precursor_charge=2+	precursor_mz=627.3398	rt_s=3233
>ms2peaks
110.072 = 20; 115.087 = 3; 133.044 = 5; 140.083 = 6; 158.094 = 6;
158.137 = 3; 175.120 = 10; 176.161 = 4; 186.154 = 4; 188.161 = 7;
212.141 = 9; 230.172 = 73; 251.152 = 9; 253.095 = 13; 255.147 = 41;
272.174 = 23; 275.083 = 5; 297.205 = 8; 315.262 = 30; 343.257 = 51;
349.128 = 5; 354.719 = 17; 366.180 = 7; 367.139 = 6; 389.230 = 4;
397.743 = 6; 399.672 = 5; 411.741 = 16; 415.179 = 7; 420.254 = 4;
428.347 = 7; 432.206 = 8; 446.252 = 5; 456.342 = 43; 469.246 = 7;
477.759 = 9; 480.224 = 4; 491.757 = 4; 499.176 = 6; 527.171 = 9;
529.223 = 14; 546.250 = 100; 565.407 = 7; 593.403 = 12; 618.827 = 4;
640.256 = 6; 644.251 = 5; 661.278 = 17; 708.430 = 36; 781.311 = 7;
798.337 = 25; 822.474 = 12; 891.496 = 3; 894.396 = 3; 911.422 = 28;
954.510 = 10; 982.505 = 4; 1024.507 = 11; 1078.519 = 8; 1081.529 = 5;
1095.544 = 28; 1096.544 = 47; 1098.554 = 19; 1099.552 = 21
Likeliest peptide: (+229.16)-LLHDNC(+57.02)PR (0.99)
Calculated monoisotopic mass: 1252.6549 Da
Explained intensity: 75%
Taxon: Desulfitobacterium hafniense
Stretches of unproven order: none
Annotated peaks:
m/z 175.120: y1
m/z 272.174: y2
m/z 432.206: y3
m/z 546.250: y4
m/z 661.278: y5
m/z 798.337: y6
m/z 399.672: y6++
m/z 911.422: y7
m/z 343.257: b1
m/z 456.342: b2
m/z 593.403: b3
m/z 708.430: b4
m/z 354.719: b4++
m/z 822.474: b5
m/z 411.741: b5++
m/z 982.505: b6
m/z 491.757: b6++
m/z 158.094: y1-NH3
m/z 255.147: y2-NH3
m/z 415.179: y3-NH3
m/z 529.223: y4-NH3
m/z 644.251: y5-NH3
m/z 781.311: y6-NH3
m/z 894.396: y7-NH3
m/z 315.262: a1
m/z 428.347: a2
m/z 565.407: a3
m/z 954.510: a6
m/z 618.827: prec-NH3++
m/z 251.152: internal-LH
m/z 253.095: internal-HD
m/z 275.083: internal-NC(+57.02)
m/z 366.180: internal-LHD
m/z 367.139: internal-HDN
m/z 480.224: internal-LHDN
m/z 527.171: internal-HDNC(+57.02)
m/z 110.072: imm H
m/z 133.044: imm C(cam)
m/z 230.172: whole tag

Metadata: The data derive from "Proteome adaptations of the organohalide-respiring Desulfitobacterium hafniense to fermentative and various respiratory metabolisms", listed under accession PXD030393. Taxon: Desulfitobacterium hafniense DCB-2. Sample details: strain: DCB-2; material: cells; extract: OFF-Gel peptide fraction; fraction: 09. Digestion protease: trypsin. Tandem mass spectra were obtained on Orbitrap Fusion Lumos by means of HCD fragmentation.